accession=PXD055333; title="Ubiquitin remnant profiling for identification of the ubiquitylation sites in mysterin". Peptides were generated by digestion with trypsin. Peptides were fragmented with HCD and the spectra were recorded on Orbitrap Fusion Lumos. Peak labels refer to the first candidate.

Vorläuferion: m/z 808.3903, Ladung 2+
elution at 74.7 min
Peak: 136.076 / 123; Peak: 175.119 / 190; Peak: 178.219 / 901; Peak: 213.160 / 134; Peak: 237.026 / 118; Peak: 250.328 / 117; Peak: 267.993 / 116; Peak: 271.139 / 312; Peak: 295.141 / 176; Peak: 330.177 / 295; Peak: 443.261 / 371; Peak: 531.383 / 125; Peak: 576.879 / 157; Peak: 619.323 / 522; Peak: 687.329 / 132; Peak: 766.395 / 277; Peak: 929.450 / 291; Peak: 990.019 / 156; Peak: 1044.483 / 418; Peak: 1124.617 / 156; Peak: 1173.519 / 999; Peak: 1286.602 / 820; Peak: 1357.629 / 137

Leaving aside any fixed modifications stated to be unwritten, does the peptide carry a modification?
Yes - a diglycine remnant of ubiquitin on K2.

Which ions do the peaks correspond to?
y1 +R (175.119), y5 (619.323), y6 +F (766.395), y7 +Y (929.450), y8 +D (1044.483), y9 +E (1173.519), y10 +I (1286.602), b2 +SK[+114.0429] (330.177), b3 +I (443.261), b5 +ED (687.329), imm Y (136.076)

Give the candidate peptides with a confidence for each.
- SK[+114.0429]IEDYFPEFAR (confidence 99%)

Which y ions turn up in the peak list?
y1, y5, y6, y7, y8, y9 and y10.

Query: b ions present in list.
b2, b3 and b5.

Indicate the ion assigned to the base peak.
m/z 1173.519 corresponds to y9, i.e. the last 9 residues (EDYFPEFAR), charge 1+.